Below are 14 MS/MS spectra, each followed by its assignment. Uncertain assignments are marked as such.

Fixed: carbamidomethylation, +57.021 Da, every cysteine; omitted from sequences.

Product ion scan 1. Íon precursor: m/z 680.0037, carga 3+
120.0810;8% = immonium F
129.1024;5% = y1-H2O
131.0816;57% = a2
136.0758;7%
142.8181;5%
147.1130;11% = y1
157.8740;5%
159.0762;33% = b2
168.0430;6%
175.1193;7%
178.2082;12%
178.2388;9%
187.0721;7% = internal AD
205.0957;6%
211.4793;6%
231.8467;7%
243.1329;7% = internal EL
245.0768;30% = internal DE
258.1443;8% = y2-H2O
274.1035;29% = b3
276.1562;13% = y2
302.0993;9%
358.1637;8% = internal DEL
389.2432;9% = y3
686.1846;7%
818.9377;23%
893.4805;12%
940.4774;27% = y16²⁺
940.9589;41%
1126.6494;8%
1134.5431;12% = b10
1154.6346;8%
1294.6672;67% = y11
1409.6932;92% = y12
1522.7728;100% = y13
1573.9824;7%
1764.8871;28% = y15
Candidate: SADELLN[+0.9840]FSRGEESLLEK 98%
Calculated monoisotopic mass: 2036.9902 Da; Bond coverage: 9 of 17; Taxon: Trichoplusia ni

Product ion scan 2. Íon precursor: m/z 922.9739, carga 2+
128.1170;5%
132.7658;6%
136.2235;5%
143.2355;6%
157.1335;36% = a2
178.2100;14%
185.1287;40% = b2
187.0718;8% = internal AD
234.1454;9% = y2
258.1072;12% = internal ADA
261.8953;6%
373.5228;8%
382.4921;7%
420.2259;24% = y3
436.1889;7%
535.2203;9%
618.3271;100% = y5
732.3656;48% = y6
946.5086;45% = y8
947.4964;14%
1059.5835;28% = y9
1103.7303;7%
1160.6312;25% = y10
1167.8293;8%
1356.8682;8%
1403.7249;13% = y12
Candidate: ALADADQTITLNPTWSK 99%
Calculated monoisotopic mass: 1843.9316 Da; Bond coverage: 9 of 16; Taxon: Trichoplusia ni

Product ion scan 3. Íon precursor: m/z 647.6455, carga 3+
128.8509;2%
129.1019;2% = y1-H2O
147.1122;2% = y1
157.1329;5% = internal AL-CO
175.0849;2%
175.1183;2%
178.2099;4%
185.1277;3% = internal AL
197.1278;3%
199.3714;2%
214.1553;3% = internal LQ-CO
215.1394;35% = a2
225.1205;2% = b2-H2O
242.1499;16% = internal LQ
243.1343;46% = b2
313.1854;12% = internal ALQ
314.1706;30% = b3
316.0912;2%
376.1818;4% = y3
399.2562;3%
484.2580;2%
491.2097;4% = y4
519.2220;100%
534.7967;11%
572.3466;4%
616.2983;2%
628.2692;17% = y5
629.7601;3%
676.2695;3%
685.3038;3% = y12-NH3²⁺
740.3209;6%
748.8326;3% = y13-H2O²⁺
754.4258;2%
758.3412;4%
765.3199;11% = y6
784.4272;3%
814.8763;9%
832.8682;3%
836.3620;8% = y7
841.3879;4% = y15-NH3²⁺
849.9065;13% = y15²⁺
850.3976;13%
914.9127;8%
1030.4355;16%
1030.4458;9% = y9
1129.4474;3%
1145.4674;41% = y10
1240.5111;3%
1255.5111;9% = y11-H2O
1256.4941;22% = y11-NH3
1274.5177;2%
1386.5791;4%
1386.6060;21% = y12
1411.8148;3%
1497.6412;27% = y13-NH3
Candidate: LEALQIQN[+0.9840]GHAHHDNDK 99%
Calculated monoisotopic mass: 1939.9137 Da; Bond coverage: 11 of 16; Taxon: Trichoplusia ni

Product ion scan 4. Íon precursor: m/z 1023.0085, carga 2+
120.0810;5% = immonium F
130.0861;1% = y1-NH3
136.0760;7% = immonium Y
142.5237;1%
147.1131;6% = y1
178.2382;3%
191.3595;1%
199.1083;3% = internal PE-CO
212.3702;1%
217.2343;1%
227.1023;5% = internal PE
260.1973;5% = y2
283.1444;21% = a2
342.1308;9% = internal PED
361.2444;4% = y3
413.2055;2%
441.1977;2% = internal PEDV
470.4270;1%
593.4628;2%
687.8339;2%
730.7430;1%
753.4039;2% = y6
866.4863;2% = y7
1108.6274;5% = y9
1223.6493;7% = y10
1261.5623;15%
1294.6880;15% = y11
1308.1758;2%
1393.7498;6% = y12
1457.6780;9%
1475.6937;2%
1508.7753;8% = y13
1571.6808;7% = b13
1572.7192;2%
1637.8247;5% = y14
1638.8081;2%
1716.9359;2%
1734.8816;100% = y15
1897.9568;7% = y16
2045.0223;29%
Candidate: FYPEDVADELIQEITLK with a sodium ion in place of a proton (+21.982 Da); the site is not settled 90%

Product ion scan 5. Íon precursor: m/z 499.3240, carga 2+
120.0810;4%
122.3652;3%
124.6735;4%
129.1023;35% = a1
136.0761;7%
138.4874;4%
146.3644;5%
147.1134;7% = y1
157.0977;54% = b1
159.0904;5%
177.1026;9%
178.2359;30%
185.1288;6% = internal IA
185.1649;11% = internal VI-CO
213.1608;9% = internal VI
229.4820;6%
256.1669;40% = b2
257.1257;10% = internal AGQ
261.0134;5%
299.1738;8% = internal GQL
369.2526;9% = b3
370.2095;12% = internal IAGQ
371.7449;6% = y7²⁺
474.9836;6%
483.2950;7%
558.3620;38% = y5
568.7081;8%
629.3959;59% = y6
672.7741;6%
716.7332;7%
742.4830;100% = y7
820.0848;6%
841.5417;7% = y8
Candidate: [+43.0058]-LVIAGQLIK 85%
Calculated monoisotopic mass: 996.6332 Da; Bond coverage: 5 of 8

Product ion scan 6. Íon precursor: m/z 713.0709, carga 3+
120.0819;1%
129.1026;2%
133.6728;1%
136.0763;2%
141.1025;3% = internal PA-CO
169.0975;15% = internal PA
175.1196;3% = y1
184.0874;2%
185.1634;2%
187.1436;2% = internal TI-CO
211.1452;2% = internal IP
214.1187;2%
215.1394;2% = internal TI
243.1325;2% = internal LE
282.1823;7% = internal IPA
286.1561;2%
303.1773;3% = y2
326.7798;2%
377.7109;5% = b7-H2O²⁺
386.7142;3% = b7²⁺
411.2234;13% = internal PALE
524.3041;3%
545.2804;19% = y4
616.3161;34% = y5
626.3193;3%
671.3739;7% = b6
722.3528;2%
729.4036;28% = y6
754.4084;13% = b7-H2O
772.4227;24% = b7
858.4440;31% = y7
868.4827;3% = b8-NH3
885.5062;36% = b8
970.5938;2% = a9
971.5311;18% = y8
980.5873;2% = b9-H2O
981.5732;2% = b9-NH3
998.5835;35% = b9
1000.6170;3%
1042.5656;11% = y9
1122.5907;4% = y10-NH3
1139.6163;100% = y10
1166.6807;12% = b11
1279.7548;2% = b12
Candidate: KISN[+0.9840]VQTIIPALELANQQR 85%; else KISNVQ[+0.9840]TIIPALELANQQR 10%
Calculated monoisotopic mass: 2136.1903 Da; Bond coverage: 12 of 18

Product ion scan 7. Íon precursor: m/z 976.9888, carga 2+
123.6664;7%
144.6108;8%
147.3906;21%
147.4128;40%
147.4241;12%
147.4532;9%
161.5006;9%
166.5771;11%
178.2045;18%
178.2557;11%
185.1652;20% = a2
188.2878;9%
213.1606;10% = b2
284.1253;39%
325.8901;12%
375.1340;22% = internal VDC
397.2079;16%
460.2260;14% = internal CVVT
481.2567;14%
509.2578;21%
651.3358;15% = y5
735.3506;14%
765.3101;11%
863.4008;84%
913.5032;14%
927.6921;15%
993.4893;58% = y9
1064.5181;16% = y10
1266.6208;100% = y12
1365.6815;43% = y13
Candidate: LVDCVVTTAGGVEEDFIK via the M+1 peak 90%
Calculated monoisotopic mass: 1950.9608 Da; Bond coverage: 6 of 17; Taxon: Trichoplusia ni

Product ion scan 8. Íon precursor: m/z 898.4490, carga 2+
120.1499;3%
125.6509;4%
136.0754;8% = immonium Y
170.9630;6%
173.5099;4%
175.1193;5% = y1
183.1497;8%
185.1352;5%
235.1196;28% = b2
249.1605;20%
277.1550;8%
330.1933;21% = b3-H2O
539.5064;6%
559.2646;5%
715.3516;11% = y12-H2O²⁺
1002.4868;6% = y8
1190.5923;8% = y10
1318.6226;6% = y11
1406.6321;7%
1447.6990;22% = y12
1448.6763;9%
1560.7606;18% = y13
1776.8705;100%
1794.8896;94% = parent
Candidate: HPLEQSTGYYFPSIR via the M+1 peak 90%
Calculated monoisotopic mass: 1793.8737 Da; Bond coverage: 6 of 14; Taxon: Trichoplusia ni

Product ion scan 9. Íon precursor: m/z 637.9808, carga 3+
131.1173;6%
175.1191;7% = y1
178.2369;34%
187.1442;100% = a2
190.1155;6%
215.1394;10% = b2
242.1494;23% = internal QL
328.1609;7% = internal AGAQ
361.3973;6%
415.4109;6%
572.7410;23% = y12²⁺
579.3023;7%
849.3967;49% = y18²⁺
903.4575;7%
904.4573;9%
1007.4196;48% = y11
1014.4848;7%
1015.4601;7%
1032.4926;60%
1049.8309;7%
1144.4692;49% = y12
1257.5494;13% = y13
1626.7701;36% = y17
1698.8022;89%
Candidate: TLAGAQLIHGN[+0.9840]GSSSNGGNR 50%; else TLAGAQLIHGNGSSSN[+0.9840]GGNR 20%; else TLAGAQLIHGNGSSSNGGN[+0.9840]R 10%
Taxon: Trichoplusia ni

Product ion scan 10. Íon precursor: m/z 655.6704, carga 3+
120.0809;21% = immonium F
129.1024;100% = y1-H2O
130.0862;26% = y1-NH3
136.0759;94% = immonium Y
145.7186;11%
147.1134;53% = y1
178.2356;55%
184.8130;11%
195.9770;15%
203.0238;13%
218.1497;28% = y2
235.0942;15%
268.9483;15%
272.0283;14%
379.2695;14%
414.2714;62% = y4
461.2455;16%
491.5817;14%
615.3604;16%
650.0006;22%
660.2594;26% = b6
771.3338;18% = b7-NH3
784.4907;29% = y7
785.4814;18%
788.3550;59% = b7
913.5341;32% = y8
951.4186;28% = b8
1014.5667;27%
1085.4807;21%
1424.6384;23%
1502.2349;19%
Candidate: KN[-17.0265]GDFDKYTEELKPVAK 65%

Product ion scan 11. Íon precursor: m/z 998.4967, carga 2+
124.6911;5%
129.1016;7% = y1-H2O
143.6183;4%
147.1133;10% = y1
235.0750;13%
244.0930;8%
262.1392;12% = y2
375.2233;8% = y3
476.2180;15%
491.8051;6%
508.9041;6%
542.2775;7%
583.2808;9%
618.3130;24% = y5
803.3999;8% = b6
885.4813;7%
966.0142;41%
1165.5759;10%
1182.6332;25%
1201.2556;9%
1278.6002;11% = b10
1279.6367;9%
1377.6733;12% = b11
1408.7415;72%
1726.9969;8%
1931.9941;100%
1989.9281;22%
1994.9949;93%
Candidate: FRIEQEM[+15.9949]TNLVNELDK via the M+1 peak 90%
Calculated monoisotopic mass: 1993.9779 Da; Bond coverage: 6 of 15; Taxon: Spodoptera frugiperda

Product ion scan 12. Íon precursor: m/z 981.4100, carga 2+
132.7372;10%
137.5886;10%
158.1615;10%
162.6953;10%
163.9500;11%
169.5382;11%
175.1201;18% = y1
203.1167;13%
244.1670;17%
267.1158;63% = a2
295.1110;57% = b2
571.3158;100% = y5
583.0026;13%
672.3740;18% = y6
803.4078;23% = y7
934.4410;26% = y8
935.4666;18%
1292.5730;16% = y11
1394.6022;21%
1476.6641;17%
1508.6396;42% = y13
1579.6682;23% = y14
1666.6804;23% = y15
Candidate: M[+15.9949]FSADTDENMMTPEGLR via the M+1 peak 99%
Calculated monoisotopic mass: 1959.8012 Da; Bond coverage: 9 of 16; Taxon: Trichoplusia ni

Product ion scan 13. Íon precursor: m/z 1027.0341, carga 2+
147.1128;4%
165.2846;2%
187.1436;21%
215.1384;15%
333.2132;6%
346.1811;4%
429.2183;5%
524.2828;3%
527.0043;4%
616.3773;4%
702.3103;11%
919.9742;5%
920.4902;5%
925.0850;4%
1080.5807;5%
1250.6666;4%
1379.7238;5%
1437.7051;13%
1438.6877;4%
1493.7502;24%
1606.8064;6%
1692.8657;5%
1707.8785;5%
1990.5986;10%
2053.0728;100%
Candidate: unknown

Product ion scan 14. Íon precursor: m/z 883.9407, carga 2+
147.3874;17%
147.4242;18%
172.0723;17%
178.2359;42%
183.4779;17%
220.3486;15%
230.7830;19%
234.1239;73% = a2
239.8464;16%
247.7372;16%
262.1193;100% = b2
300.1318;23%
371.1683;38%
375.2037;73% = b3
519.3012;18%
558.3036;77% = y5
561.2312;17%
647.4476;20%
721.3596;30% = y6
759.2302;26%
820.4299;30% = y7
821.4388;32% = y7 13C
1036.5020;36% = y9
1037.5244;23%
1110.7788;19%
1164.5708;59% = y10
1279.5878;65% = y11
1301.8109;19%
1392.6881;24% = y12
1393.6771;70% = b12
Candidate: NFILDQTN[+0.9840]VYPSAQR 98%
Calculated monoisotopic mass: 1765.8635 Da; Bond coverage: 9 of 14

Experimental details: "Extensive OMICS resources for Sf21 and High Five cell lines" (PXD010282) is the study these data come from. The study's record names Spodoptera frugiperda and Trichoplusia ni. Digest: trypsin. Fragment peaks have been charge-reduced to 1+ wherever their charge could be determined.